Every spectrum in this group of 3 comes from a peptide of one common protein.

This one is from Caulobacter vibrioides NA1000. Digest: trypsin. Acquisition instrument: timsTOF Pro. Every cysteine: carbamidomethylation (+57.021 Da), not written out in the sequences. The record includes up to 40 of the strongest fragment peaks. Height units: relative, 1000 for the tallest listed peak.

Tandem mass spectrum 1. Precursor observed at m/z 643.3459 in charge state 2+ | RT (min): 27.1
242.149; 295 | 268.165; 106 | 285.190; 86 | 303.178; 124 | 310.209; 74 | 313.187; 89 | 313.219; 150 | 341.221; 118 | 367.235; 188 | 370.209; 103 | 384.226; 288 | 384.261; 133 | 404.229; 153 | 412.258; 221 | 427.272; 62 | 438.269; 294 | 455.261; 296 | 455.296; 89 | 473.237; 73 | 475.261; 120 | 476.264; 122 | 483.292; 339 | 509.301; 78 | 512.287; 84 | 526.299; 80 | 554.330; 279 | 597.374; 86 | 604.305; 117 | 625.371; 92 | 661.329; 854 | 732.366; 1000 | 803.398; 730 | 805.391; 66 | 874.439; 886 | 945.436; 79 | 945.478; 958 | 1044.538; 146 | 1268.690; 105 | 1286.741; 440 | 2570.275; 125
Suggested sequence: AGLVAAAAGEATQR - firm, 99%
What each peak is:
| m/z | ion |
|---|---|
| 732.37 | y7 |
| 945.48 | y10 |
| 874.44 | y9 |
| 661.33 | y6 |
| 803.40 | y8 |
| 483.29 | b6 |
| 242.15 | b3 |
| 554.33 | b7 |
| 412.26 | b5 |
| 404.23 | y3 |
| 1044.54 | y11 |
| 384.26 | a5 |
| 303.18 | y2 |
| 475.26 | y4 |
| 341.22 | b4 |
| 604.31 | y5 |
| 625.37 | b8 |
| 455.30 | a6 |
| 313.19 | int(VAAA) |
| 597.37 | a8 |
| 473.24 | y10²⁺ |

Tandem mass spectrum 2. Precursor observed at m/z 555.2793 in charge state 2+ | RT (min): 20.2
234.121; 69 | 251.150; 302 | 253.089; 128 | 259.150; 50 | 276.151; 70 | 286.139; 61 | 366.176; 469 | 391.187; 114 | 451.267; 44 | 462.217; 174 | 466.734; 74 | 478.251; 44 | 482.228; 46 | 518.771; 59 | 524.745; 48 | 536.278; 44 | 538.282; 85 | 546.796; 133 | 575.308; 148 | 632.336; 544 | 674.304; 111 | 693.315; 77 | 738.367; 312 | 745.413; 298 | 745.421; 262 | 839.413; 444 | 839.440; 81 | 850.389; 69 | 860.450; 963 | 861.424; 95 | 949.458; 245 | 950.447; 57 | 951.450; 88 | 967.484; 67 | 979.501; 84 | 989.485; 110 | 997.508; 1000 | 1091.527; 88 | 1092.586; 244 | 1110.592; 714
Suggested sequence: AAQTYLADEK - firm, 99%
What each peak is:
| m/z | ion |
|---|---|
| 839.41 | y7 |
| 738.37 | y6 |
| 949.46 | y8-H2O |
| 462.22 | y4 |
| 575.31 | y5 |
| 391.19 | y3 |
| 276.15 | y2 |
| 967.48 | y8 |
| 950.45 | y8-NH3 |
Likely co-fragmented peptide: LHDIGATVER/2 at m/z 555.80, with b2 251.15, b3 366.18, y6 632.34, y7 745.42, y8 860.45, y9 997.51

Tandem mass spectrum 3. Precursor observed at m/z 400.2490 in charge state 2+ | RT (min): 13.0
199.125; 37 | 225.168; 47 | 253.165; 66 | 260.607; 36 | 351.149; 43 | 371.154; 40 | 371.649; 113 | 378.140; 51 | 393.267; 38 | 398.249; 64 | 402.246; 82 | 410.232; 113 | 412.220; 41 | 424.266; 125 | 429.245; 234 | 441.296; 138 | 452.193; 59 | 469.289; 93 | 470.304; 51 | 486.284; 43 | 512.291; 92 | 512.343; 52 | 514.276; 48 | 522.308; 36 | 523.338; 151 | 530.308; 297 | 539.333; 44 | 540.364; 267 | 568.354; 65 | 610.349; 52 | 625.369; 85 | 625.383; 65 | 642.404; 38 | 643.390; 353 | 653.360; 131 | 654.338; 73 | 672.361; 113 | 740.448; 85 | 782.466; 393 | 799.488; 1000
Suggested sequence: RLQAVGR - firm, 99%
What each peak is:
| m/z | ion |
|---|---|
| 799.49 | prec |
| 643.39 | y6 |
| 530.31 | y5 |
| 540.36 | a5 |
| 441.30 | a4 |
| 469.29 | b4 |
| 402.25 | y4 |
| 253.17 | b2-NH3 |
| 568.35 | b5 |
| 625.38 | b6 |
| 398.25 | b3 |

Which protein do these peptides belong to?
Peptidase, M16 family (CCNA_02721, A0A0H3CCX1).

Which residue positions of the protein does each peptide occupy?
RLQAVGR (357-363), AGLVAAAAGEATQR (430-443), AAQTYLADEK (952-961).

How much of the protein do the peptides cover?
31/976 residues (3%).